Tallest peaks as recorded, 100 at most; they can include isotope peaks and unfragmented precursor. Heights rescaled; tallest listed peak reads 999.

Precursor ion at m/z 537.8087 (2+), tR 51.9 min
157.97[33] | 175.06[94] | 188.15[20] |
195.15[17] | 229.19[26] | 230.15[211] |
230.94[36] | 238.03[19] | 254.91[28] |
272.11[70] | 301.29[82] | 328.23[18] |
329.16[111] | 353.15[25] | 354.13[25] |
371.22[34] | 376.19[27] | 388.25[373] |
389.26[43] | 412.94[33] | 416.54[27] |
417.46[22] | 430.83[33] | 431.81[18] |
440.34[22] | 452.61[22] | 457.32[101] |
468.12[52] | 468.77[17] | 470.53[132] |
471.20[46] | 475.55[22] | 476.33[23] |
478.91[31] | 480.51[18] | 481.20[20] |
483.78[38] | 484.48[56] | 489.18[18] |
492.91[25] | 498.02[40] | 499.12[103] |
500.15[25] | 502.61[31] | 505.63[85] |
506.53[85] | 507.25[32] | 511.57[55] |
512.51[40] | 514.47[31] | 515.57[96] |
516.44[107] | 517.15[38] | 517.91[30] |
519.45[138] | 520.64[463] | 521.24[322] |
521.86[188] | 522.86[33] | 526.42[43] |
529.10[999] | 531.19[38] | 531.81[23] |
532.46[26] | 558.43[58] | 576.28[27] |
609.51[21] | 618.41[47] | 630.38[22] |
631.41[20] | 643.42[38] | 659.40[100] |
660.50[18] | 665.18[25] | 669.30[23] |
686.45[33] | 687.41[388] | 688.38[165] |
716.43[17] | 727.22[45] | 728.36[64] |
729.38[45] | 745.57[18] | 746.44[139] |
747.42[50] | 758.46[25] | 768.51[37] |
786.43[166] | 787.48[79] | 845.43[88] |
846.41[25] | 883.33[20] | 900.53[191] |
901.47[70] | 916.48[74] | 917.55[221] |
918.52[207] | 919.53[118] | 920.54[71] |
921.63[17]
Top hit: [TMT6plex]-VQTEVNR 99%
Chemical formula: C42[13C]4H80N13[15N]O15
Calculated monoisotopic mass: 1073.6032 Da
Precursor error: -0.3 ppm
Share of listed intensity explained: 44%
Cleavages seen: 6 of 6
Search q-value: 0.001
Protein match: Golgin-45 (BLZF1, Q9H2G9)
Residues: 153-159
Order taken from the database: none
Annotation:
y1 +R 175.06
y3 +VN 388.25
y5 +TE 618.41
y6 +Q 746.44
b1 +[TMT6plex]-V 329.16
b2 +Q 457.32
b3 +T 558.43
b4 +E 687.41
b5 +V 786.43
b6 +N 900.53
y2-NH3 272.11
y3-NH3 371.22
y6-H2O 728.36
b2-NH3 440.34
b4-H2O 669.30
b5-H2O 768.51
a1 301.29
a4 659.40
precursor-H2O^2+ 529.10
y3 isotope 389.26
b4 isotope 688.38
y6 isotope 747.42
b5 isotope 787.48
b6 isotope 901.47

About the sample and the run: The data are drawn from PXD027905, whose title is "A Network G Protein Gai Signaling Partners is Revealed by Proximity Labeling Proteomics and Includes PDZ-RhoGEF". The specimen is from Homo sapiens. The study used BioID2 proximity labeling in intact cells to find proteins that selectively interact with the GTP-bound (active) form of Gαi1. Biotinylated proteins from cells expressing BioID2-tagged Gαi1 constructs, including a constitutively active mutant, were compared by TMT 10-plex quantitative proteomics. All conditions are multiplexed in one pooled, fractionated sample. Cleaved with trypsin. MS/MS on Orbitrap Fusion, fragmentation by CID. Expect fragment mass errors of up to 0.5 m/z.